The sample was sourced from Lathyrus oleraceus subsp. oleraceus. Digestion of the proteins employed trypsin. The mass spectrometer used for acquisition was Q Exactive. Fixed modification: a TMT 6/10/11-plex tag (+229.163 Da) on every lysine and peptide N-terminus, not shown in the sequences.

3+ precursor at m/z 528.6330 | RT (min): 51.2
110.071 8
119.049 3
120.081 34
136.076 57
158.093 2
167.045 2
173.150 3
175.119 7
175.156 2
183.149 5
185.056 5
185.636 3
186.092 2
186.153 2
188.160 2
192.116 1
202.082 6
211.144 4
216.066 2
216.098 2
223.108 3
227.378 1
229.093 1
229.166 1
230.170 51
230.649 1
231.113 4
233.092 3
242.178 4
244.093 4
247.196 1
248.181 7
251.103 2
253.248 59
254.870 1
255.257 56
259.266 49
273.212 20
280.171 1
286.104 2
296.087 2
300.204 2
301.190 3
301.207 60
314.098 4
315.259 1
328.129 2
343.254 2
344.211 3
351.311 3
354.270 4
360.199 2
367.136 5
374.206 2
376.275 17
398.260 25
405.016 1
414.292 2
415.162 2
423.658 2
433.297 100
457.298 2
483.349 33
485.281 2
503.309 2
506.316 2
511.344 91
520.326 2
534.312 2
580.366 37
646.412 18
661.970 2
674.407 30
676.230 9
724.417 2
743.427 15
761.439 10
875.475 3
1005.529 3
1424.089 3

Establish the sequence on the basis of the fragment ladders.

From precursor m/z 528.6330 and charge 3+, the neutral mass comes to 1582.877 Da.

y-ion series, C-terminus onward, starting at 19.018 (water plus a proton):
y1 376.275: +357.257 = K(+229.16)
y2 433.297: +57.022 = G
y3 580.366: +147.069 = F
Step from the final y ion to the whole peptide (MH+): 1003.52 = a gap of unknown composition

b-ion series, N-terminus onward, starting at 1.007 (a proton):
b1 301.207: +300.200 = A with the terminal +229.16
b2 398.260: +97.053 = P
b3 511.344: +113.084 = L/I
b4 674.407: +163.063 = Y
b5 761.439: +87.032 = S
b6 875.475: +114.036 = N

b 875.475 plus y 580.366 differs from the neutral mass plus two protons by 129.05 = E

The peptide comes out as APIYSNEFGK, calculated mass 1582.876 Da. The ladders do not distinguish L from I.

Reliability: secure, 99%
Labelled peaks: 376.275 (y1), 433.297 (y2), 580.366 (y3), 301.207 (b1), 398.260 (b2), 511.344 (b3), 674.407 (b4), 761.439 (b5), 875.475 (b6), 743.427 (b5-H2O), 273.212 (a1), 483.349 (a3), 646.412 (a4), 183.149 (internal-PI-CO), 202.082 (internal-SN), 211.144 (internal-PI), 216.098 (internal-NE-CO), 223.108 (internal-YS-CO), 233.092 (internal-YS-H2O), 244.093 (internal-NE), 251.103 (internal-YS), 374.206 (internal-PIY), 120.081 (Imm-F), 136.076 (Imm-Y), 230.170 (intact tag)